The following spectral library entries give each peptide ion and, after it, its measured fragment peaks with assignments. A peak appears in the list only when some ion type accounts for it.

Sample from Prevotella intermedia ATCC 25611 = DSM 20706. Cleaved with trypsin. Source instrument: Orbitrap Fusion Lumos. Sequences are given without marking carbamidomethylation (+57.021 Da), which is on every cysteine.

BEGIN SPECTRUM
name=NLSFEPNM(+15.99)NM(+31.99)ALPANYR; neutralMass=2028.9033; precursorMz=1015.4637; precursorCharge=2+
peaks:
120.080/7 immonium F | 175.118/7 y1 | 183.113/5 LS-H2O internal | 200.139/24 a2 | 201.123/4 LS internal | 207.113/9 SF-CO internal | 211.107/4 b2-NH3 | 212.103/6 PN internal
228.134/26 b2 | 235.108/9 SF internal | 277.118/2 FE internal | 283.140/3 PAN internal | 297.156/25 b3-H2O | 298.140/3 b3-NH3 | 315.166/8 b3 | 338.182/6 y2
359.139/3 PNM(+15.99) internal | 364.150/4 SFE internal | 435.200/3 y3-NH3 | 444.226/4 b4-H2O | 452.225/7 y3 | 473.179/2 PNM(+15.99)N internal | 488.217/3 FEPN internal | 523.261/5 y4
591.275/2 b5 | 603.289/10 y5-NH3 | 620.315/100 y5 | 636.211/4 PNM(+15.99)NM(+31.99) internal | 688.325/5 b6 | 707.249/5 PNM(+15.99)NM(+31.99)A internal | 720.324/11 y12^2+ | 733.398/13 y6
804.436/13 y7 | 967.465/8 y8 | 1081.508/12 y9 | 1164.543/5 y10-CH4SO | 1228.541/3 y10 | 1278.587/5 y11-CH4SO | 1342.585/2 y11 | 1375.638/63 y12-CH4SO
1422.616/2 y12-NH3 | 1439.637/22 y12 | 1504.683/8 y13-CH4SO | 1651.747/4 y14-CH4SO | 1738.772/4 y15-CH4SO
END SPECTRUM
How sure: 90%